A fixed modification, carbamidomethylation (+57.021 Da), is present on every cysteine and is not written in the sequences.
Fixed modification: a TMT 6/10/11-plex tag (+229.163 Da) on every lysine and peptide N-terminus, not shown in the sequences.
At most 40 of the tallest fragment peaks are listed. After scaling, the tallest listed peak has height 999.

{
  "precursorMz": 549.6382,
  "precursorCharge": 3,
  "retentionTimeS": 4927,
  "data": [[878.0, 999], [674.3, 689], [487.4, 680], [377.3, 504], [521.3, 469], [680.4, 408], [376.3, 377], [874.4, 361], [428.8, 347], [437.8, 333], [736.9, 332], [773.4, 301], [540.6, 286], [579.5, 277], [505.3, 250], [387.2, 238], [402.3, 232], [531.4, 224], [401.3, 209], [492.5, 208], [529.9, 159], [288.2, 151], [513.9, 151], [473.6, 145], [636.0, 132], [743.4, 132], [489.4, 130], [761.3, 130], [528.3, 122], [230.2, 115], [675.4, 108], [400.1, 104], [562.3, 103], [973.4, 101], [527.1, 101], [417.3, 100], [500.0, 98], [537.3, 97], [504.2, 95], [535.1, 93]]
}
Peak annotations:
288.2 → y2 +IR
417.3 → y3 +E
773.4 → y6 +VEQ
387.2 → y6²⁺
761.3 → b5
874.4 → b6 +L
437.8 → b6²⁺
680.4 → b10²⁺
736.9 → b11²⁺ +I
400.1 → y3-NH3
527.1 → y4-H2O
528.3 → y4-NH3
743.4 → b5-H2O
428.8 → b6-H2O²⁺
487.4 → y8²⁺ or b7²⁺
674.3 → y5 or b4
973.4 → y8 or b7
First choice: VMVDSLVEQEIR
How sure: 99%
Chemical formula: C68[13C]4H124N17[15N]O23S
Theoretical neutral mass: 1645.8912 Da
Error: +1.0 ppm
Cleavages seen: 5 of 11
Source protein: Nuclear pore complex protein Nup107 (Nup107, Q8BH74)
Protein positions: 456-467

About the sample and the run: organism=Mus musculus. Sample details: material: liver; strain: Collaborative Cross inbred strains (mixed); mixed: 10 Collaborative Cross mice of both sexes plus pooled reference channel. The peptides come from proteins digested with trypsin. The peptide ions were fragmented by CID; the mass spectrometer was Orbitrap Fusion Lumos. Low-resolution MS/MS; allow 0.5 m/z on fragment masses.